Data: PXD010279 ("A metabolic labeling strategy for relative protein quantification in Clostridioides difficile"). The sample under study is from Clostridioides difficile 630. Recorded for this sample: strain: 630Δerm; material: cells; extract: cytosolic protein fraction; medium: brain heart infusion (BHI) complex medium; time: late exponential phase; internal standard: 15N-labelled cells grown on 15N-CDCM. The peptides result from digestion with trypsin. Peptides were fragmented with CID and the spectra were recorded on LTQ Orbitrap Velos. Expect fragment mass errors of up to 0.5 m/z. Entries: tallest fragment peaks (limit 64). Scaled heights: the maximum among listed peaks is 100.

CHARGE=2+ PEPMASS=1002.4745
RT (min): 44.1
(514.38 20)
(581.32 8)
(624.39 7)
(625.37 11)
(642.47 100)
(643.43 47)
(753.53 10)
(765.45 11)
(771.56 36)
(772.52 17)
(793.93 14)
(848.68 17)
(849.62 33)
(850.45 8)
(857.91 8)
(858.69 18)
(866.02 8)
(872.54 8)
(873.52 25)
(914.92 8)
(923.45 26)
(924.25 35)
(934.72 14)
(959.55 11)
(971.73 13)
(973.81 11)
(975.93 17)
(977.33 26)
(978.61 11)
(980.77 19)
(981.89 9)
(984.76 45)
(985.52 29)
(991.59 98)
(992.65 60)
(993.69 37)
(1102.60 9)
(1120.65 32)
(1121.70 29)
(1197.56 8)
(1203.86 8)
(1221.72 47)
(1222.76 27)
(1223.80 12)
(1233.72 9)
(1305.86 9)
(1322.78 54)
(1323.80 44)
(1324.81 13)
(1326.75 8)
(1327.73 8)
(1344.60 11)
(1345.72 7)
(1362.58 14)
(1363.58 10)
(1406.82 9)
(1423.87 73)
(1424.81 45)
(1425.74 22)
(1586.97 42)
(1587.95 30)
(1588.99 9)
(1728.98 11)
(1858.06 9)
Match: SAMQYTTTEGYEPLREK
Estimated confidence: confident, 99%
Calculated monoisotopic mass: 2002.9306 Da; Explained intensity: 63%; Cleavages seen: 12 of 16; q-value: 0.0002; Organism: Clostridioides difficile; Observed mass: 2002.934 Da
Peak labels:
(514.38 20) "?"
(581.32 8) "b(5)"
(624.39 7) "y(5)-H2O"
(625.37 11) "?"
(642.47 100) "y(5)"
(643.43 47) "y(5) M+1"
(753.53 10) "y(6)-H2O"
(765.45 11) "b(7)-H2O"
(771.56 36) "y(6)"
(772.52 17) "y(6) M+1"
(793.93 14) "y(13)^2"
(848.68 17) "?"
(849.62 33) "?"
(850.45 8) "?"
(857.91 8) "?"
(858.69 18) "?"
(866.02 8) "?"
(872.54 8) "?"
(873.52 25) "?"
(914.92 8) "?"
(923.45 26) "y(15)^2"
(924.25 35) "?"
(934.72 14) "y(7)"
(959.55 11) "?"
(971.73 13) "?"
(973.81 11) "?"
(975.93 17) "?"
(977.33 26) "?"
(978.61 11) "?"
(980.77 19) "?"
(981.89 9) "?"
(984.76 45) "?"
(985.52 29) "?"
(991.59 98) "y(8)"
(992.65 60) "y(8) M+1"
(993.69 37) "?"
(1102.60 9) "y(9)-H2O"
(1120.65 32) "y(9)"
(1121.70 29) "?"
(1197.56 8) "?"
(1203.86 8) "y(10)-H2O"
(1221.72 47) "y(10)"
(1222.76 27) "y(10) M+1"
(1223.80 12) "?"
(1233.72 9) "b(11)"
(1305.86 9) "?"
(1322.78 54) "y(11)"
(1323.80 44) "y(11) M+1"
(1324.81 13) "?"
(1326.75 8) "?"
(1327.73 8) "?"
(1344.60 11) "b(12)-H2O"
(1345.72 7) "?"
(1362.58 14) "b(12)"
(1363.58 10) "b(12) M+1"
(1406.82 9) "y(12)-NH3"
(1423.87 73) "y(12)"
(1424.81 45) "y(12) M+1"
(1425.74 22) "?"
(1586.97 42) "y(13)"
(1587.95 30) "y(13) M+1"
(1588.99 9) "?"
(1728.98 11) "b(15)"
(1858.06 9) "b(16)"